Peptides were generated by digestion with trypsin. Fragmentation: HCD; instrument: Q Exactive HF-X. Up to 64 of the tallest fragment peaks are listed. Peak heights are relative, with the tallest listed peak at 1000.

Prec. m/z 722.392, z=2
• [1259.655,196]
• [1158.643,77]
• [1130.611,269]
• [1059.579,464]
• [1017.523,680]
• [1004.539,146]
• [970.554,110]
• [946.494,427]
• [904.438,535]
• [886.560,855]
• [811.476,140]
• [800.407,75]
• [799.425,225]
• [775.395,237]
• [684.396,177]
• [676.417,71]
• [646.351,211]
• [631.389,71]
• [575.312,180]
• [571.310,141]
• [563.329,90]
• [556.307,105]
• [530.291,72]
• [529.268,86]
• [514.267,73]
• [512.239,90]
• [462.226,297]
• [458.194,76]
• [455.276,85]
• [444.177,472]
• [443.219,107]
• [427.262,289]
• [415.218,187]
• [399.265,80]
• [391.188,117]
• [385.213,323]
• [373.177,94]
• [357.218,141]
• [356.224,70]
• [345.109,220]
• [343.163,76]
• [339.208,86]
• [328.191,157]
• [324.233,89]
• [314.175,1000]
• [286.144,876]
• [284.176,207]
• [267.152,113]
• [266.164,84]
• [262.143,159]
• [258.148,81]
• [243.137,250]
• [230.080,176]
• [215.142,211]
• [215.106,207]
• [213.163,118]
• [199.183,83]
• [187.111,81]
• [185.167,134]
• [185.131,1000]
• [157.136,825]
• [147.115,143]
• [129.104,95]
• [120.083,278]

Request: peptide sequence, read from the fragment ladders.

The precursor at m/z 722.392 with charge 2+ has a neutral mass of 1442.769 Da.

y ladder from the C-terminus, baseline water + proton = 19.018:
y1 147.115: +128.097 = K
y2 262.143: +115.028 = D
y3 391.188: +129.045 = E
y4 462.226: +71.038 = A
y5 575.312: +113.086 = L/I
y6 646.351: +71.039 = A
y7 775.395: +129.044 = E
y8 904.438: +129.043 = E
y9 1017.523: +113.085 = L/I
y10 1130.611: +113.088 = L/I
y11 1259.655: +129.044 = E
Subtract the last y ion from the whole peptide (MH+): 184.12 = maybe A + L/I; order not shown

Reading the b ions from the N-terminus, with a proton (1.007) as the start:
b2 185.131: +184.124 = maybe A + L/I; order not shown
b3 314.175: +129.044 = E
b4 427.262: +113.087 = L/I

These singly charged ions give only part of the sequence: (184.124 Da)ELLEEALAEDK. Any L could be I.

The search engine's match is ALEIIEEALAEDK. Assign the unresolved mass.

- AL: calculated 184.121, observed 184.124
Calculated mass 1442.750 Da; observed 1442.769 Da.

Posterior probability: 99%
Peak annotations:
- 129.10: y1-H2O
- 147.12: y1
- 157.14: a2
- 185.13: b2
- 215.14: internal LE-CO
- 243.14: internal LE
- 262.14: y2
- 314.18: b3
- 356.22: internal LEI
- 373.18: y3-H2O
- 391.19: y3
- 399.27: a4
- 427.26: b4
- 443.22: internal IEEA
- 462.23: y4
- 575.31: y5
- 646.35: y6
- 775.40: y7
- 904.44: y8
- 1017.52: y9
- 1130.61: y10
- 1259.66: y11
Probably mixed in: GDLVLFDLGVMHK (2+), giving y2 284.18, b3 286.14, b4 385.21, y3 415.22, y5 571.31, y6 684.40, y7 799.43, y8 946.49, y9 1059.58, y10 1158.64